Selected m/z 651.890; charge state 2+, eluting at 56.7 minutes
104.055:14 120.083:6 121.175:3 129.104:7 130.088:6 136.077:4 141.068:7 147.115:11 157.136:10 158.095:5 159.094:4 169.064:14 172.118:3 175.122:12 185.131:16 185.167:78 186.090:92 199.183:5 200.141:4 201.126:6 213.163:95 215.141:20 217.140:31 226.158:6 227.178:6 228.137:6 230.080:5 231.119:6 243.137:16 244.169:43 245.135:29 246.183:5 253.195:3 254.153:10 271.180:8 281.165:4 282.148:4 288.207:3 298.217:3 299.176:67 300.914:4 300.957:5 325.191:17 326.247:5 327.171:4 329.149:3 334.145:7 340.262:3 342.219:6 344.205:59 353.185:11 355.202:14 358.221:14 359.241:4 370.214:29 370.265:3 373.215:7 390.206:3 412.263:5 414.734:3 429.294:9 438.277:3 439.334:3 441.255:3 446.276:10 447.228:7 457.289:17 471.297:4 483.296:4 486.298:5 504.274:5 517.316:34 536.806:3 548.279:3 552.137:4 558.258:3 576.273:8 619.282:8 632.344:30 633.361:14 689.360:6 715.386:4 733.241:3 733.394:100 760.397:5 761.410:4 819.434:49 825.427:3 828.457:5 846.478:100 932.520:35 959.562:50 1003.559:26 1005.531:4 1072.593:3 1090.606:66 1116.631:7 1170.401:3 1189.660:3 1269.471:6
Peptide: LVMLLTDASAIR 0.90
Modifications: none
Matched intensity: 55%
Bonds covered: 10 of 11
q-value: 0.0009
From protein: Lysine--tRNA ligase (lysS, A0AAW9K339)
Location: 477-488
Observed mass: 1301.765 Da
Fragment assignments:
| m/z | ion |
|---|---|
| 733.394 | y7 |
| 846.478 | y8 |
| 213.163 | b2 |
| 185.167 | a2 |
| 1090.606 | y10 |
| 344.205 | b3 |
| 959.562 | y9 |
| 517.316 | y5 |
| 217.140 | internal ML-CO |
| 632.344 | y6 |
| 245.135 | internal ML |
| 215.141 | internal LT |
| 457.289 | b4 |
| 185.131 | internal AI |
| 104.055 | M immonium |
| 358.221 | internal MLL |
| 175.122 | y1 |
| 446.276 | y4 |
| 157.136 | internal AI-CO |
| 429.294 | a4 |
| 271.180 | y2-NH3 |
| 342.219 | y3-NH3 |
| 231.119 | internal VM |
| 227.178 | internal LL |
| 199.183 | internal LL-CO |
| 158.095 | y1-NH3 |
| 359.241 | y3 |
| 715.386 | y7-H2O |
| 288.207 | y2 |
| 536.806 | y10-H2O^2+ |
| 414.734 | y8-H2O^2+ |
| 1072.593 | y10-H2O |

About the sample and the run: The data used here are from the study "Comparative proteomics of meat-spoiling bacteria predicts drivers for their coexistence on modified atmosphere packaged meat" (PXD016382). Recorded for this sample: material: bacterial cells; medium: meat simulation medium; time: exponential growth phase. Protein cleavage by trypsin. The instrument was Q Exactive HF-X, and the fragmentation method was HCD.